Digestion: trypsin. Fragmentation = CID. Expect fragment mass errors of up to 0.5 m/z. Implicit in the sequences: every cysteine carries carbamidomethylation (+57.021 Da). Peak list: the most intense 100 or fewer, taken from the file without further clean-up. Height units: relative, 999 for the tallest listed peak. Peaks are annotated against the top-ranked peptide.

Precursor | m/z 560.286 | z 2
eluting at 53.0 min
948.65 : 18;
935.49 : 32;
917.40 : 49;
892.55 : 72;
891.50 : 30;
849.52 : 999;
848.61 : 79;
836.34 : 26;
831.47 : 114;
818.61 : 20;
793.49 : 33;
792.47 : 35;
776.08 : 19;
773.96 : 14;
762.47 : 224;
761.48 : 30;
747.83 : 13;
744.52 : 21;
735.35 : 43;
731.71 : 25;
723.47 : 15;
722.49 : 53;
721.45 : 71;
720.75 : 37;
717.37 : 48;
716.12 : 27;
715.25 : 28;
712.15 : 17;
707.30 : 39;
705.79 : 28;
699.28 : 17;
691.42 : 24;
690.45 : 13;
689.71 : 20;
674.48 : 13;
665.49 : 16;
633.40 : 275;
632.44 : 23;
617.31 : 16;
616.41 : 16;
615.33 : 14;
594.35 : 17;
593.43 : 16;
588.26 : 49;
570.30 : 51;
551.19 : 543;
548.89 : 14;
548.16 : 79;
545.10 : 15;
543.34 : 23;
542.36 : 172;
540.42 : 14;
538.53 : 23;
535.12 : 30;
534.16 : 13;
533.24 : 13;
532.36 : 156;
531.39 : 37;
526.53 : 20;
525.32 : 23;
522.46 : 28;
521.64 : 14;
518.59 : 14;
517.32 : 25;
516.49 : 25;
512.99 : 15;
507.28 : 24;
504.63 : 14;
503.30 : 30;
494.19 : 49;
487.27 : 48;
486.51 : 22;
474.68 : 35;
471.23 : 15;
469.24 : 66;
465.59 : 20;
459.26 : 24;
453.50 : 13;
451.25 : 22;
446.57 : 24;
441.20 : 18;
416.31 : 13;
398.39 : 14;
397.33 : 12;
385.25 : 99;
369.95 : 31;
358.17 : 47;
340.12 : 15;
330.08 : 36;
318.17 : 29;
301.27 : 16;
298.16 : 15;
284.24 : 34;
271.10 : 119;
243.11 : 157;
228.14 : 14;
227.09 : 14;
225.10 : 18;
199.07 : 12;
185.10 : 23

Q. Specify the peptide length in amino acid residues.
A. Peptide length = 11 residues.

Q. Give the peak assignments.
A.
mz,ion
185.10,y1 +R[Label:13C(6)15N(4)]
284.24,y2 +V
385.25,y3 +T
532.36,y4 +F
633.40,y5 +T
762.47,y6 +E
849.52,y7 +S
271.10,b4
358.17,b5 +S
487.27,b6 +E
588.26,b7 +T
735.35,b8 +F
836.34,b9 +T
935.49,b10 +V
744.52,y6-H2O
831.47,y7-H2O
469.24,b6-H2O
570.30,b7-H2O
717.37,b8-H2O
917.40,b10-H2O
243.11,a4
459.26,a6
551.19,precursor-H2O^2
533.24,y4+i

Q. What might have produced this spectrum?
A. GGGVSETFTVR[Label:13C(6)15N(4)]
Confidence: firm

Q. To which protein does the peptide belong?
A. Large ribosomal subunit protein bL19 (rplS, A6QGE1), residues 54 to 64.

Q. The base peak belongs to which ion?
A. You are looking at y7 at m/z 849.52, which corresponds to the last 7 residues (SETFTVR), charge 1+.